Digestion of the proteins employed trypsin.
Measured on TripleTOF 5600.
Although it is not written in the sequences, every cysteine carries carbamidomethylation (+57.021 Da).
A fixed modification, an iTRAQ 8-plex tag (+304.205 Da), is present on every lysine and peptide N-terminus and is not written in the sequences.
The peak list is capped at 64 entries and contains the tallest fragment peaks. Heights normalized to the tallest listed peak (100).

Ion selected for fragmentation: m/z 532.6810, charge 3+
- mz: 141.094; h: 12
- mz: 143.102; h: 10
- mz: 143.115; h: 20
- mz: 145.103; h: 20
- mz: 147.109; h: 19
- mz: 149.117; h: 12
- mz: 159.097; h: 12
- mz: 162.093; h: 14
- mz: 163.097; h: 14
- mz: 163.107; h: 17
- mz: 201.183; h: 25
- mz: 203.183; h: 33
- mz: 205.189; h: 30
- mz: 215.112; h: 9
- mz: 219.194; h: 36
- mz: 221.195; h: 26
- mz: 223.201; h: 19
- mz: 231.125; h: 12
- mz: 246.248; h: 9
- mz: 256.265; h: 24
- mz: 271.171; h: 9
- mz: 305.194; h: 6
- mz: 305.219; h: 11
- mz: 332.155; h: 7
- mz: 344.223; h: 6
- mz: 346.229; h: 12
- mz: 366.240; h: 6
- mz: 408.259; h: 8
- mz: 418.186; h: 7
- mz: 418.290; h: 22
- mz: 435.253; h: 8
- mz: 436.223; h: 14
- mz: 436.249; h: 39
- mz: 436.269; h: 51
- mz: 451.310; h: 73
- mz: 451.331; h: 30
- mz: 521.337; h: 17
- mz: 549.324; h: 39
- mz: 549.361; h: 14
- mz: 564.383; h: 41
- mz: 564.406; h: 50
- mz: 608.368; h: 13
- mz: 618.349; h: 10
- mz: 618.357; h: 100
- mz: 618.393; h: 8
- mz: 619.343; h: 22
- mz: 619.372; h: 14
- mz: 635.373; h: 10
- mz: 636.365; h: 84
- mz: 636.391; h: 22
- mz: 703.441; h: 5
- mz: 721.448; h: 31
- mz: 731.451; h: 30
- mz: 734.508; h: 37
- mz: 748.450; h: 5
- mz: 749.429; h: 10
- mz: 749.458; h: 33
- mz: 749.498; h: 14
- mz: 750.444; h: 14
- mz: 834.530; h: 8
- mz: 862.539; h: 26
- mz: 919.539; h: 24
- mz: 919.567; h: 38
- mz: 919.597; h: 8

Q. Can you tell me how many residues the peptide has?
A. Its length is 9 residues.

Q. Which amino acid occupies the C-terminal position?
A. K = lysine.

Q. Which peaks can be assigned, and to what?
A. y1 (451.310) | y2 (564.406) | y4 (734.508) | b1 (436.249) | b3 (636.365) | b4 (749.458) | b5 (862.539) | b6 (919.567) | b3-H2O (618.357) | b4-H2O (731.451) | a1 (408.259) | a2 (521.337) | a3 (608.368)

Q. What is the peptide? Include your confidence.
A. {"MLSLLGILK": 0.99}